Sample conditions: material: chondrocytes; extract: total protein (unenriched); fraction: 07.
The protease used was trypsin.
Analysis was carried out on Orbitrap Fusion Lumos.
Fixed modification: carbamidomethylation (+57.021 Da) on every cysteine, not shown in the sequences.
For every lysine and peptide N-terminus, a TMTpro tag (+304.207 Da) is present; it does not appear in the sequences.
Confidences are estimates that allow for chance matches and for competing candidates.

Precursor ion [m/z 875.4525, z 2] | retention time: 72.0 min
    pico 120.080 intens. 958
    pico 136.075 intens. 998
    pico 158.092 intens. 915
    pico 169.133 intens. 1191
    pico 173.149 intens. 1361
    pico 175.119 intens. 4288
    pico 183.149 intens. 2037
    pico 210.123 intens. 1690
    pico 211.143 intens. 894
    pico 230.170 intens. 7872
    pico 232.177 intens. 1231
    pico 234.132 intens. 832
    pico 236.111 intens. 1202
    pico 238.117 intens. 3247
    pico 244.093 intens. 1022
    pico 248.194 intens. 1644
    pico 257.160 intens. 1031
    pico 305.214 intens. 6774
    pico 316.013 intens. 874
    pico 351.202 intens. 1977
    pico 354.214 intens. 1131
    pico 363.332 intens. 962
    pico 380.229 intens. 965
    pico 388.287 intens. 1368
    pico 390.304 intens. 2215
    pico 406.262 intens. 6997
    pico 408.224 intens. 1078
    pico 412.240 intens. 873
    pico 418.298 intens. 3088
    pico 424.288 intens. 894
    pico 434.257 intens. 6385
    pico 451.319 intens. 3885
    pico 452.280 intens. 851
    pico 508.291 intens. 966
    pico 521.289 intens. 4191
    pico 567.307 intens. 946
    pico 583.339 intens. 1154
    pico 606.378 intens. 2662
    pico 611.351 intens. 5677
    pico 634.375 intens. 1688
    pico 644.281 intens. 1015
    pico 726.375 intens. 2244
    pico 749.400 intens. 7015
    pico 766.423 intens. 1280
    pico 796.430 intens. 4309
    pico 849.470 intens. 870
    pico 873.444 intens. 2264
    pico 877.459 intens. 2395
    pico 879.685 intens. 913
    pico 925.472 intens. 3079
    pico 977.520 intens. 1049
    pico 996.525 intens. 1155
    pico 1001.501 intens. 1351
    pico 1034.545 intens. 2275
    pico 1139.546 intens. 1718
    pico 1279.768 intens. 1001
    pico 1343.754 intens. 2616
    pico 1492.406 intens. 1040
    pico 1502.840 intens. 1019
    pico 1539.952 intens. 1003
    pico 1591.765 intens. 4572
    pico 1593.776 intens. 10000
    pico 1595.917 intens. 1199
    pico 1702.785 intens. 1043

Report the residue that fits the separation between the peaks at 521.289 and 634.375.
Gap 113.086: leucine or isoleucine (L/I), residue mass 113.084.

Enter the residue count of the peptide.
Residue count: 9.

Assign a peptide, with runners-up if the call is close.
ESLDQFDCK, probability 0.99

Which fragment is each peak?
b4 = 749.400, a1 = 406.262, intact tag = 305.214, b1 = 434.257, y2 = 611.351, b2 = 521.289, y1 = 451.319, a3 = 606.378, b5 = 877.459, y4 = 873.444, y3 = 726.375, b7 = 1139.546, b3 = 634.375, y5 = 1001.501, imm F = 120.080

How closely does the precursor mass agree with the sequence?
Since the calculated m/z is 875.4523, the error works out to +0.2 ppm.

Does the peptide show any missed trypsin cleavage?
Missed sites: 0.